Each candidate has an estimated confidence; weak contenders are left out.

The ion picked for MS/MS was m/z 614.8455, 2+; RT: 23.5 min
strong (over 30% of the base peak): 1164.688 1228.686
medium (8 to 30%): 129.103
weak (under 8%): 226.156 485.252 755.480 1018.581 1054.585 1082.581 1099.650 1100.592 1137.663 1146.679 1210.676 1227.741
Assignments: 485.25 -> b10^2; 1082.58 -> b11; 129.10 -> y1-H2O; 1054.59 -> y11-H2O; 1018.58 -> b11-CH4SO; 1228.69 -> prec
Top candidate: RM[+15.9949]KPAPGTGGLK, 60%
Precursor neutral mass: 1227.676 Da

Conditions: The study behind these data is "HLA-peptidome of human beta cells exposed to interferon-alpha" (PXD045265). The sample analysed here came from Homo sapiens. Sample details: strain: ECN90 beta-cell line; material: pancreatic beta cells; treatment: interferon-alpha; fraction: even HPLC fractions pool. Protease treatment was omitted before the peptides were measured. The data come from Q Exactive HF.